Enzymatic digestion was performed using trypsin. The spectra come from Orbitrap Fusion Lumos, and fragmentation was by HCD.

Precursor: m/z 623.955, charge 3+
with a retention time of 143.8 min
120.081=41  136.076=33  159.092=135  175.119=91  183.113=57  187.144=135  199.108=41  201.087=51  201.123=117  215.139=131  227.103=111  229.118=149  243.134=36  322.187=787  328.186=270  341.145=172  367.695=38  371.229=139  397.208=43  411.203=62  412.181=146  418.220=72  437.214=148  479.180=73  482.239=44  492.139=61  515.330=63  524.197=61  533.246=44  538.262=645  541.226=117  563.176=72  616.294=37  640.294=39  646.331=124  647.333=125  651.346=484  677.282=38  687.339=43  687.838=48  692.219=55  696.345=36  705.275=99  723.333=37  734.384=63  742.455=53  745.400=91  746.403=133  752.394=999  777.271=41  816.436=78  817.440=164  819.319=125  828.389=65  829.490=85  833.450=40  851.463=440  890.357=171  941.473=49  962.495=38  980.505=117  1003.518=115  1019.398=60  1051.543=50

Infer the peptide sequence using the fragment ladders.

The 3+ precursor ion, m/z 623.955, has neutral mass 1868.843 Da.

y series, C-terminal residue first, counted from water plus a proton (19.018):
y1 175.119: +156.101 = R
y2 322.187: +147.068 = F
y3 437.214: +115.027 = D
y4 538.262: +101.048 = T
y5 651.346: +113.084 = L/I
y6 752.394: +101.048 = T
y7 851.463: +99.069 = V
y8 980.505: +129.042 = E
y9 1051.543: +71.038 = A
From the final y ion to the full peptide (MH+): 818.31 = a stretch of undetermined residues

b ladder, read from the N-terminal end, beginning with a proton (1.007):
b2 229.118: +228.111 = a gap consistent with D + L/I, or E + V, or M + P
b3 328.186: +99.068 = V
b4 479.180: +150.994 = C(+47.98)
b6 705.275: +226.095 = a gap consistent with E + P
b7 819.319: +114.044 = N
b8 890.357: +71.038 = A
b9 1019.398: +129.041 = E

Partial sequence: [228.111 Da]VC[Trioxidation][226.095 Da]NAEVTLTDFR. Read L as L or I.

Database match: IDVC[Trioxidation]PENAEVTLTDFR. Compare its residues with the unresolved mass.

The gap of 228.111 is ID, calculated 228.111.
The gap of 226.095 is PE, calculated 226.095.
Peptide mass: 1868.846 Da (calculated).

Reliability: 0.90
Fragment matches: 120.081 [imm(F)] | 175.119 [y1] | 187.144 [internal TL-CO] | 199.108 [internal PE-CO] | 201.087 [internal AE] | 201.123 [a2] | 215.139 [internal TL] | 227.103 [internal PE] | 229.118 [b2] | 322.187 [y2] | 328.186 [b3] | 341.145 [internal PEN] | 367.695 [y6-H2O²⁺] | 412.181 [internal PENA] | 437.214 [y3] | 479.180 [b4] | 482.239 [y8-NH3²⁺] | 492.139 [internal C[Trioxidation]PEN] | 538.262 [y4] | 541.226 [internal PENAE] | 640.294 [internal PENAEV] | 651.346 [y5] | 677.282 [a6] | 687.339 [y12-H2O²⁺] | 687.838 [y12-H2O²⁺ isotope] | 696.345 [y12²⁺] | 705.275 [b6] | 734.384 [y6-H2O] | 752.394 [y6] | 819.319 [b7] | 833.450 [y7-H2O] | 851.463 [y7] | 890.357 [b8] | 962.495 [y8-H2O] | 980.505 [y8] | 1019.398 [b9] | 1051.543 [y9]